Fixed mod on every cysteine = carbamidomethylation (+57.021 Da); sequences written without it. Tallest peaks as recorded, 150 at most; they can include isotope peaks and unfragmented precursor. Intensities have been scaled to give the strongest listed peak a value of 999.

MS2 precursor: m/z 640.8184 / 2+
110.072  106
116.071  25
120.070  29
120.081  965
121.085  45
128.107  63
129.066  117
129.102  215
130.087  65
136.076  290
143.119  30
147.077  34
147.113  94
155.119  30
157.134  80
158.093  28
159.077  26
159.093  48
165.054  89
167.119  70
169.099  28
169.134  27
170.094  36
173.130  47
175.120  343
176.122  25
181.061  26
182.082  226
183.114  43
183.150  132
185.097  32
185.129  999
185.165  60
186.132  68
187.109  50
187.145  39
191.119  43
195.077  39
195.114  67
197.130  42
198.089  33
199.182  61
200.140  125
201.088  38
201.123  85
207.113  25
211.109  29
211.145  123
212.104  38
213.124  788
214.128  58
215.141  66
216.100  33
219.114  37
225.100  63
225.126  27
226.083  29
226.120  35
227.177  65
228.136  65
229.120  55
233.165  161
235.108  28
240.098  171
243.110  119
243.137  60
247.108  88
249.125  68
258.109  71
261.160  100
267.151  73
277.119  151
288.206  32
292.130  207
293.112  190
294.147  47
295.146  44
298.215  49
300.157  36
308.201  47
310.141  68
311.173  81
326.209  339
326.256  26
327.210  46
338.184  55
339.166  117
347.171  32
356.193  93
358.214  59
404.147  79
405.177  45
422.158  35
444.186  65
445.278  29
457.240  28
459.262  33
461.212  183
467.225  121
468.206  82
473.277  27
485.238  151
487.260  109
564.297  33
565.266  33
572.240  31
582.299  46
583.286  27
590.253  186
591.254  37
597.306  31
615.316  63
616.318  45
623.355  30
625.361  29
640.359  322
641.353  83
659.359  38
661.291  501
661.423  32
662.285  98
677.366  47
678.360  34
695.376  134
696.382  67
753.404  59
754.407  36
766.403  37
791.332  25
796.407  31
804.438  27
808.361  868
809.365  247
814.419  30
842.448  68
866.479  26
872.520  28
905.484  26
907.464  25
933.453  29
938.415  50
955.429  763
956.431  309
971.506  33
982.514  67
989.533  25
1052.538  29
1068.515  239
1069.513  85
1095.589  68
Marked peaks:
* 120.08 = immonium F
* 121.09 = immonium F 13C
* 158.09 = y1-17
* 175.12 = y1
* 176.12 = y1 13C
* 185.13 = a2
* 186.13 = a2 13C
* 191.12 = int. FA-28
* 195.11 = b2-18
* 199.18 = int. LL-28
* 201.09 = int. AE
* 213.12 = b2
* 214.13 = b2 13C
* 219.11 = int. FA
* 227.18 = int. LL
* 233.17 = int. LF-28
* 261.16 = int. LF
* 267.15 = int. FF-28
* 295.15 = int. FF
* 298.22 = a3
* 308.20 = b3-18
* 326.21 = b3
* 327.21 = b3 13C
* 347.17 = y3
* 444.19 = y4-17
* 461.21 = y4
* 473.28 = b4
* 572.24 = y5-18
* 582.30 = y10-18^2
* 590.25 = y5
* 591.25 = y5 13C
* 661.29 = y6
* 791.33 = y7-17
* 808.36 = y7
* 809.37 = y7 13C
* 955.43 = y8
* 956.43 = y8 13C
* 1068.52 = y9
* 1069.51 = y9 13C
Peptide candidates:
1) [Acetyl]-GLLFFAENGDR: 75%
Neutral mass: 1279.622 Da

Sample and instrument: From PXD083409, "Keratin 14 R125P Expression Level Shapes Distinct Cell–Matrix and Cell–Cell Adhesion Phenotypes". Source species: Homo sapiens. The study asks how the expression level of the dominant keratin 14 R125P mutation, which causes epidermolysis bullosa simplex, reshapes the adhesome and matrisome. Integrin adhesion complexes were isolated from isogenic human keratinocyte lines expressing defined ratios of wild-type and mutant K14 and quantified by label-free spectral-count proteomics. Conditions of this sample: material: integrin adhesion complexes from keratinocytes; time: 72 h culture; extract: DTBP-crosslinked integrin adhesion complex isolation, in-gel trypsin digestion. enzyme=trypsin. Source instrument: Q Exactive HF.